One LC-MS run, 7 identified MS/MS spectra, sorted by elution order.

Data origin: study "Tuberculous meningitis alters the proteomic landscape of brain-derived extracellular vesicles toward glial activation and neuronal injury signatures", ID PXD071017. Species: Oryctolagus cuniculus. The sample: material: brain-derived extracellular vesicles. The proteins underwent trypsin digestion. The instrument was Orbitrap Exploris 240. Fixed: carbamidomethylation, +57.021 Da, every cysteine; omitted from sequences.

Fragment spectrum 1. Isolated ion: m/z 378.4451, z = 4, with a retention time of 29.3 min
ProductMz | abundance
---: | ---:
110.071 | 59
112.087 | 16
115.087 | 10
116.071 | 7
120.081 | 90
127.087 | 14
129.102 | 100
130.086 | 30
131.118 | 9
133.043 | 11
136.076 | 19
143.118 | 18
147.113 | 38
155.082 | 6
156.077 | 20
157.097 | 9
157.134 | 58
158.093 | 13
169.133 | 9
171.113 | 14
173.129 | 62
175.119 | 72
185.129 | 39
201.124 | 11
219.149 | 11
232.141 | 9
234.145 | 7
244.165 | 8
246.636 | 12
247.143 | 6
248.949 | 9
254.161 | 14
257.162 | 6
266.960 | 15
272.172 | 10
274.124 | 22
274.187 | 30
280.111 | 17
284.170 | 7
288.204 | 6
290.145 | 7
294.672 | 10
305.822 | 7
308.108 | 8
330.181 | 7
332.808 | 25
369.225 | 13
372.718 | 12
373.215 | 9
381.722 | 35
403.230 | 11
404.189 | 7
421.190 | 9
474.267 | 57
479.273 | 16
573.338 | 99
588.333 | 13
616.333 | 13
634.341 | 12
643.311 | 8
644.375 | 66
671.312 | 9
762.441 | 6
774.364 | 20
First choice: ICFVNDPRPQHK 90%
Labelled peaks:
110.071 → H immonium
112.087 → R-NH3 immonium
120.081 → F immonium
129.102 → y1-H2O
130.086 → y1-NH3
133.043 → C(cam) immonium
147.113 → y1
246.636 → y4-NH3++
274.124 → b2
284.170 → y2
373.215 → y6-NH3++
381.722 → y6++
421.190 → b3
479.273 → internal PRPQ
616.333 → internal PRPQH
762.441 → y6

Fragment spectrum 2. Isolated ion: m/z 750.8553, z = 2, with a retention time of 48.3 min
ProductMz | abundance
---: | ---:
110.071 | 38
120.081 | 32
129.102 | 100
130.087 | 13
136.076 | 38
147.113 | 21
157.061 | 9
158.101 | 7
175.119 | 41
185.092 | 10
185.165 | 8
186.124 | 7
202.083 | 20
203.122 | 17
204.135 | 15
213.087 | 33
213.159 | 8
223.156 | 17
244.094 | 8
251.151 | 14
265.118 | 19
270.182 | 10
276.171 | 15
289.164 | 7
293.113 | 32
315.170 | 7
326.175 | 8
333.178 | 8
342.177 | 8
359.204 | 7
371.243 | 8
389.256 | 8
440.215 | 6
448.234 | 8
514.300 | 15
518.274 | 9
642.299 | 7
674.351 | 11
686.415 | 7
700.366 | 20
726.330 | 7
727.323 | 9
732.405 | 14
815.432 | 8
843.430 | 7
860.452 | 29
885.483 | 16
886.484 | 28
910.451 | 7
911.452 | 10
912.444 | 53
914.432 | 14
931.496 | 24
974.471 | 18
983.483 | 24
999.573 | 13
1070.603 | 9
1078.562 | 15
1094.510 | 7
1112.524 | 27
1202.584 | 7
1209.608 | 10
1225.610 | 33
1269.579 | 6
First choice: SNPDINWNNLEGK 90%
Labelled peaks:
129.102 → y1-H2O
130.087 → y1-NH3
147.113 → y1
186.124 → y2-H2O
202.083 → b2
204.135 → y2
315.170 → y3-H2O
333.178 → y3
674.351 → y6
974.471 → y8
1202.584 → y10
Probably mixed in: FKLEAPDADELPR, 2+, precursor 750.89. Ions: y1 175.119, b2 276.171, b3 389.256, y4 514.300, y6 700.366, y8 912.444, y9 983.483, y10 1112.524, y11 1225.610

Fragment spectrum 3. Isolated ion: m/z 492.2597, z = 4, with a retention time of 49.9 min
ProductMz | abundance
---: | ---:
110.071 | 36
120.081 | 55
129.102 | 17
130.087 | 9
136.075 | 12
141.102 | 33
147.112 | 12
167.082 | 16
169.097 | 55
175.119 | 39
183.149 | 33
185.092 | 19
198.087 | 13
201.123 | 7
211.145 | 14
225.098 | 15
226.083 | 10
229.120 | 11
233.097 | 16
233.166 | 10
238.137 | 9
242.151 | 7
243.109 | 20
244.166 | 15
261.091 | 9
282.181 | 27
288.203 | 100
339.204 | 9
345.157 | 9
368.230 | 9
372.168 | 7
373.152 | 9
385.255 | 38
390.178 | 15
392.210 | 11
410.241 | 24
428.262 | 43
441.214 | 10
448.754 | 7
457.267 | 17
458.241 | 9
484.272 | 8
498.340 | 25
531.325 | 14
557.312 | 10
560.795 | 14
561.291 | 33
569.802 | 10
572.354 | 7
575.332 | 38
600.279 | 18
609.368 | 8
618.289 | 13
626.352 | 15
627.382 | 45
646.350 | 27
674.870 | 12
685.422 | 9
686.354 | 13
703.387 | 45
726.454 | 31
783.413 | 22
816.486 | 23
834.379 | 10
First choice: QNFIDPLQNLHDKDLR 99%
Labelled peaks:
110.071 → H immonium
120.081 → F immonium
175.119 → y1
225.098 → b2-H2O
226.083 → b2-NH3
243.109 → b2
288.203 → y2
339.204 → internal PLQ
372.168 → b3-H2O
373.152 → b3-NH3
390.178 → b3
392.210 → y6++
448.754 → y7++
531.325 → y4
560.795 → y9-H2O++
561.291 → y9-NH3++
569.802 → y9++
600.279 → b5-H2O
618.289 → b5
646.350 → y5
674.870 → y11++
703.387 → internal PLQNLH
783.413 → y6

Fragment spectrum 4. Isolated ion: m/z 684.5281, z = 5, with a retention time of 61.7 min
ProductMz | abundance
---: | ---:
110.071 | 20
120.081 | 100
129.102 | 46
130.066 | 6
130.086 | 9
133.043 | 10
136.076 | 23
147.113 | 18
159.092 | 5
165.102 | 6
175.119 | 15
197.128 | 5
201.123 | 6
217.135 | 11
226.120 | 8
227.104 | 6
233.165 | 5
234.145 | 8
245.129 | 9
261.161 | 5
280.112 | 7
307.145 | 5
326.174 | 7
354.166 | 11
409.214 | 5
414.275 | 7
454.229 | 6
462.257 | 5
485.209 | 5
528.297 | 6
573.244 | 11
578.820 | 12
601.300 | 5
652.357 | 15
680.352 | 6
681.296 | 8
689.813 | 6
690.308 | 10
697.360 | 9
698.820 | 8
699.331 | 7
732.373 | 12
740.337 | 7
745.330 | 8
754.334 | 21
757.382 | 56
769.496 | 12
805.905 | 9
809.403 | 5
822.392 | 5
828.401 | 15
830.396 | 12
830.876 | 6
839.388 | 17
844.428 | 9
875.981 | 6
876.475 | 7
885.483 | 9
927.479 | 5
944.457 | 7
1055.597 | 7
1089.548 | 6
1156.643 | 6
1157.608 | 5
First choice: EGSTHSWQHITDQIGMFCFTGLKPEQVER 90%
Labelled peaks:
110.071 → H immonium
120.081 → F immonium
133.043 → C(cam) immonium
159.092 → W immonium
175.119 → y1
227.104 → internal PE
454.229 → internal PEQV
528.297 → y9++
578.820 → y10++
652.357 → y11++
681.296 → b12-H2O++
690.308 → b12++
732.373 → y12++
745.330 → b13-H2O++
754.334 → b13++
757.382 → y6
805.905 → y13++
830.876 → b15-NH3++
839.388 → b15++
885.483 → y7
1055.597 → y9
1156.643 → y10

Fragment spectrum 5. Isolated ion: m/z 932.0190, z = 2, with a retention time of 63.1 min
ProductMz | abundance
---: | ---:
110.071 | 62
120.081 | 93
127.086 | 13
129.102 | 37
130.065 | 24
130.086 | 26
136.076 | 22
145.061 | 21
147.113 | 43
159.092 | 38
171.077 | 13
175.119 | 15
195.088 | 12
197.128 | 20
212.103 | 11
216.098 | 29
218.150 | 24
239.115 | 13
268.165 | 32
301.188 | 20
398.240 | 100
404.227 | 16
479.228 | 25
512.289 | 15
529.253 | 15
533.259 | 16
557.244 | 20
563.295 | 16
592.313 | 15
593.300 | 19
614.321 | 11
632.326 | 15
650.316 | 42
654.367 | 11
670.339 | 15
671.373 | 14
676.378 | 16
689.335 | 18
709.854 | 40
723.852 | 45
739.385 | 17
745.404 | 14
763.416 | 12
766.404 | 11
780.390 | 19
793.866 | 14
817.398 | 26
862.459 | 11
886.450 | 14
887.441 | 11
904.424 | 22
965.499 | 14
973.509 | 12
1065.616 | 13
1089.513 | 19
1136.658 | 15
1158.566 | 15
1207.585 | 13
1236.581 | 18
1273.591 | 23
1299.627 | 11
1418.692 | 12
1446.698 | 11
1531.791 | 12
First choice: ITAVNDIAGQLLAANPPGK 90%
Labelled peaks:
129.102 → y1-H2O
130.086 → y1-NH3
147.113 → y1
197.128 → b2-H2O
268.165 → b3-H2O
301.188 → y3
398.240 → y4
512.289 → y5
614.321 → b6
654.367 → y7
965.499 → b10-H2O
1065.616 → y11
1136.658 → y12
Probably mixed in: SGAFGHLFRPDNFIFGQSGAGNNWAK, 3+, precursor 932.45. Ions: b2 145.061, b3 216.098, y2 218.150, y5 632.326, b7 670.339, y8 817.398, b9 973.509, y11 1089.513, y12 1236.581, b13 1446.698

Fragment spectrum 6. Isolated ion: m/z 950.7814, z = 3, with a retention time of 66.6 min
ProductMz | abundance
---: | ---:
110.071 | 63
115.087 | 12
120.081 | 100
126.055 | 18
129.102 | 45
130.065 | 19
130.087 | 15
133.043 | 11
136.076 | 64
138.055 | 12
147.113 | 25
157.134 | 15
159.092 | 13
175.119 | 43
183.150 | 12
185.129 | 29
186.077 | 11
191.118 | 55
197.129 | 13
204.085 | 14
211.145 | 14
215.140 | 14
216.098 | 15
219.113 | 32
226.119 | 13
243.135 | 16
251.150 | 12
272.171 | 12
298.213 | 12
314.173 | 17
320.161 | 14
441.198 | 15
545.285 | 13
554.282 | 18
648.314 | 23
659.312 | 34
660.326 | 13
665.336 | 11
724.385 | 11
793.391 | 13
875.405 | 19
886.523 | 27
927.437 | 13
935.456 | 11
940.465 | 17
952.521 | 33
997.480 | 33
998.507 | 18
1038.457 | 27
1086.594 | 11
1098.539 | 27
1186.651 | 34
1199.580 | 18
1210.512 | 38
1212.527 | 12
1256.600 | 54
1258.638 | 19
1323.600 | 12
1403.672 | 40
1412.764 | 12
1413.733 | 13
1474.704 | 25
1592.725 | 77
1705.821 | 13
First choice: AFTSQAVATMHLPATIGDYTDFYSSR 90%
Labelled peaks:
110.071 → H immonium
120.081 → F immonium
136.076 → Y immonium
175.119 → y1
183.150 → internal LP-CO
191.118 → a2
197.129 → internal TI-H2O
211.145 → internal LP
215.140 → internal TI
216.098 → internal SQ
219.113 → b2
251.150 → internal HL
320.161 → b3
659.312 → y5
875.405 → y7
1038.457 → y8
1210.512 → y10
1258.638 → b12
1323.600 → y11
1592.725 → y14
1705.821 → y15

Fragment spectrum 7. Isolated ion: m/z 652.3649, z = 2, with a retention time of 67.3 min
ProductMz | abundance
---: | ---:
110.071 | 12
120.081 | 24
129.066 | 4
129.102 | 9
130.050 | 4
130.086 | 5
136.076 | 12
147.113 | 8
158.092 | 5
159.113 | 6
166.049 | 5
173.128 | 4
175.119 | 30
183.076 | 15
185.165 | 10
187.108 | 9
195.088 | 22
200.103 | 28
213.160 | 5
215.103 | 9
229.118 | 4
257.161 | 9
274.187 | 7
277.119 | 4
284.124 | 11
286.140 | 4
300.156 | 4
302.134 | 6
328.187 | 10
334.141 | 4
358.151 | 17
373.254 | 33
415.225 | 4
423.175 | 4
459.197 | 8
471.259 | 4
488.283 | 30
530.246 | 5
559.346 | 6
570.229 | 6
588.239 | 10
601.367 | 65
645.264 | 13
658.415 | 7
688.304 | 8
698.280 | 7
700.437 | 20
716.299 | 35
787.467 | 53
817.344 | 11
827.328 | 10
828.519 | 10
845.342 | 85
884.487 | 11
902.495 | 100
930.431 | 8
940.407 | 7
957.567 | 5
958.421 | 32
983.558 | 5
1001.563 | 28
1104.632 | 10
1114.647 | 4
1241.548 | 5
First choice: AQFEGIVADLIK 90%
Labelled peaks:
120.081 → F immonium
129.102 → y1-H2O
130.086 → y1-NH3
147.113 → y1
183.076 → b2-NH3
200.103 → b2
559.346 → y5
658.415 → y6
828.519 → y8
957.567 → y9
1104.632 → y10